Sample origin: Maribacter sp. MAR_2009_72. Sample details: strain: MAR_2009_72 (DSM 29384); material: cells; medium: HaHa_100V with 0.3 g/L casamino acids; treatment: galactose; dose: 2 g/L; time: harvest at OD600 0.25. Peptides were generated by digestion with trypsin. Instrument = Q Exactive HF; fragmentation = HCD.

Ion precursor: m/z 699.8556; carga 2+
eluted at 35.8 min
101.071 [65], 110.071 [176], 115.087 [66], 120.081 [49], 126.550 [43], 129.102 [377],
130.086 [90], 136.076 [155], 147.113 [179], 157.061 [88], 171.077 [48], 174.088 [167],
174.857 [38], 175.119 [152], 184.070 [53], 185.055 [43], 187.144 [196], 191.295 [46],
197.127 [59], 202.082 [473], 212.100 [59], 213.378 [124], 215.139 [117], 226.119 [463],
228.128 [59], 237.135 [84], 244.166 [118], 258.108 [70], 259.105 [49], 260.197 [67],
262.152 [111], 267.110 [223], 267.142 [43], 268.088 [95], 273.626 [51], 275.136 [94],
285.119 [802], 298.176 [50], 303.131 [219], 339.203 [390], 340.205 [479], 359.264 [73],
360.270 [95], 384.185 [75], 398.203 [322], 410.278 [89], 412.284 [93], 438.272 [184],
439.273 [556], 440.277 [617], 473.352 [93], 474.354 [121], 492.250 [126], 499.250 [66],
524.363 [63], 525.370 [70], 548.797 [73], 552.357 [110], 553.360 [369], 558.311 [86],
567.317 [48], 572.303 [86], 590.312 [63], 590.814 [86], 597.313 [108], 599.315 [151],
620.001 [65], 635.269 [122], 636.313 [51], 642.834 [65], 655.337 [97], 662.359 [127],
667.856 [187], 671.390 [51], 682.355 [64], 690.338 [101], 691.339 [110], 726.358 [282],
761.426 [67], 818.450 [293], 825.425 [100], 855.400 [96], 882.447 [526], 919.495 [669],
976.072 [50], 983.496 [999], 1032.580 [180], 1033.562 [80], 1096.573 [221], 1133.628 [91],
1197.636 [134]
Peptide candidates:
#1 NSTITGVEM(ox)FRK - 99%
Formula: C59H99N17O20S
Monoisotopic mass: 1397.6973 Da
Precursor mass error: -0.5 ppm
Neutral mass: 1397.697 Da
Termini: one end was not made by the enzyme
Interpreted peaks: 120.081 is imm. F; 129.102 is y(1)-H2O; 130.086 is y(1)-NH3; 147.113 is y(1); 174.088 is a(2); 184.070 is b(2)-H2O; 185.055 is b(2)-NH3; 202.082 is b(2); 275.136 is a(3); 285.119 is b(3)-H2O; 303.131 is b(3); 398.203 is b(4)-H2O; 492.250 is y(8)^2; 499.250 is b(5)-H2O; 548.797 is y(9)^2; 567.317 is y(10)-CH4SO^2; 590.312 is y(10)-H2O^2; 590.814 is y(10)-H2O^2 isotope; 597.313 is y(4); 599.315 is y(10)^2; 642.834 is y(11)^2; 655.337 is b(7)-H2O; 662.359 is y(5)-CH4SO; 667.856 is precursor-CH4SO^2; 691.339 is precursor-NH3^2; 726.358 is y(5); 761.426 is y(6)-CH4SO; 818.450 is y(7)-CH4SO; 825.425 is y(6); 882.447 is y(7); 919.495 is y(8)-CH4SO; 983.496 is y(8); 1032.580 is y(9)-CH4SO; 1096.573 is y(9); 1133.628 is y(10)-CH4SO; 1197.636 is y(10)